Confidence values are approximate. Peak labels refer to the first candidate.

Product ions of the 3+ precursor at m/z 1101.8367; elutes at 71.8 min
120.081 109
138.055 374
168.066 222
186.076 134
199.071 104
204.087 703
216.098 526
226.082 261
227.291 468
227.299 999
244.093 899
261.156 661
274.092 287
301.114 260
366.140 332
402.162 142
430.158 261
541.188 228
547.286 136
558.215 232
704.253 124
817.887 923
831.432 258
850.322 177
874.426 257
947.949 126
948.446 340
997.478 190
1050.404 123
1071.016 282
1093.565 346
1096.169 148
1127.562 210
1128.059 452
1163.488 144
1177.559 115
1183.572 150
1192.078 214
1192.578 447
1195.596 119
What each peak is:
| m/z | ion |
|---|---|
| 261.156 | y2 |
| 831.432 | y7 |
| 1093.565 | y9 |
| 547.286 | y9^2+ |
| 817.887 | y14^2+ |
| 874.426 | y15^2+ |
| 947.949 | y16^2+ |
| 997.478 | y17^2+ |
| 1071.016 | y18^2+ |
| 1127.562 | y19^2+ |
| 1192.078 | y20^2+ |
| 244.093 | b2 |
| 301.114 | b3 |
| 430.158 | b4 |
| 558.215 | b6 |
| 850.322 | b8 |
| 1050.404 | b10 |
| 1163.488 | b11 |
| 1183.572 | y20-17^2+ |
| 226.082 | b2-18 |
| 541.188 | b6-17 |
| 704.253 | b7-17 |
| 216.098 | a2 |
| 402.162 | a4 |
| 1096.169 | precursor-17^3+ |
| 120.081 | imm F |
| 1128.059 | y19^2+ 13C |
| 1192.578 | y20^2+ 13C |
Top candidate: NEGEGAYEAELFVM[Oxidation]IPEEADYVGIERN[Deamidated]NK - 90%; NEGEGAYEAELFVM[Oxidation]IPEEADYVGIERNN[Deamidated]K - 5%
Mods: oxidation on M14 and deamidation on N27 | Monoisotopic mass: 3302.4925 Da | Precursor mass error: -1.3 ppm | Bonds covered: 15 of 28 | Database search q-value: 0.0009 | Protein match: Integrin alpha-8 (ITGA8, P53708) | Protein's organism: Homo sapiens | Measured neutral mass: 3302.488 Da | Residues whose order the peaks leave open: N1-E2, G5-A6, Y7-E8, P16-D20, Y21-V22, G23-N27, N28-K29

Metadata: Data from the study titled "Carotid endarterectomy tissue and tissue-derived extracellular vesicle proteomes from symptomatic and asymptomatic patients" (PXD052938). The sample comes from Homo sapiens. Proteolysis was carried out with trypsin. Note that the data were acquired on Orbitrap Exploris 480 with HCD fragmentation.